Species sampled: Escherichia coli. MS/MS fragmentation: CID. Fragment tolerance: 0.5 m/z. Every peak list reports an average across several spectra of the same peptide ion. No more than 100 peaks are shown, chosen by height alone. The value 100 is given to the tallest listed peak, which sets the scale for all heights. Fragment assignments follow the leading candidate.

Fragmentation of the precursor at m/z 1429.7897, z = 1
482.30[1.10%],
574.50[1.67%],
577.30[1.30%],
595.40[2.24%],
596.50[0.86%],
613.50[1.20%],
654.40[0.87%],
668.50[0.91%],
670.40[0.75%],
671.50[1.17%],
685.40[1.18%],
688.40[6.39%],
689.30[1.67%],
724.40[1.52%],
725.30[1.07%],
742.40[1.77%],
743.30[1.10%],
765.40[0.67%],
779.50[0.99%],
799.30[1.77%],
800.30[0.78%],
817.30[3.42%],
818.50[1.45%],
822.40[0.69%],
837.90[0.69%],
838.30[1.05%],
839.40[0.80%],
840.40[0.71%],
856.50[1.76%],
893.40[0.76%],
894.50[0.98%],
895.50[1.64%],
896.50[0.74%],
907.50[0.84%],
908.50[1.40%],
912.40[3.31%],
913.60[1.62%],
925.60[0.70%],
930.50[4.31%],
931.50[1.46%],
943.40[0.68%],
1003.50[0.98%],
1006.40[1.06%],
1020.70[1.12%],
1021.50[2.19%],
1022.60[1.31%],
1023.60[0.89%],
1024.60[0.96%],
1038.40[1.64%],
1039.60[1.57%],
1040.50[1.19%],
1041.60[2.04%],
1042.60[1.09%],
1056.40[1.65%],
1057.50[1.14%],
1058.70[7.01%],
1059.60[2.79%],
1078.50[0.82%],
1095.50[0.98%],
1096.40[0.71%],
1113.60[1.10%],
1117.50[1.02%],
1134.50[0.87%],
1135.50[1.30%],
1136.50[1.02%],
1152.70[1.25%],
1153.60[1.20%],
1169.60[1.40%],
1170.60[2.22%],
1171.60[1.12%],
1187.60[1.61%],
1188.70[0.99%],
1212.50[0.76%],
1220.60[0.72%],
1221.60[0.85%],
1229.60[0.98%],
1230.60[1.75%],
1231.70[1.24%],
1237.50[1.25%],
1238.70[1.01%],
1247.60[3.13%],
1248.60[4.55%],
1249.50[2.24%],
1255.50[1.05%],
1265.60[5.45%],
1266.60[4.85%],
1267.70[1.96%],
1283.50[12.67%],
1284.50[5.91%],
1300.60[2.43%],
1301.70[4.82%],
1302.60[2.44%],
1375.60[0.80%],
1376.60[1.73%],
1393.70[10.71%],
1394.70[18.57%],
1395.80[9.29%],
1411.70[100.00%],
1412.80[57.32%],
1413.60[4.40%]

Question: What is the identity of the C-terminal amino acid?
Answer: K, that is, lysine.

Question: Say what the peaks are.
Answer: 1411.70 precursor-18 | 1283.50 b12 | 688.40 y7 | 1284.50 b12 M+1 | 1265.60 b12-18 | 1266.60 b12-18 M+1 | 930.50 y9 | 689.30 y7 M+1 | 931.50 y9 M+1

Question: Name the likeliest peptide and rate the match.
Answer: ELEKLENSLGGIK (confidence 0.99)

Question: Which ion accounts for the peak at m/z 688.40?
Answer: Ion: y7. m/z: 688.40. Corresponds to the last 7 residues (NSLGGIK), charge 1+.

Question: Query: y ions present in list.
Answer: y7 and y9.

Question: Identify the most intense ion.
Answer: The signal at m/z 1411.70 corresponds to precursor-18, namely the whole peptide after loss of water.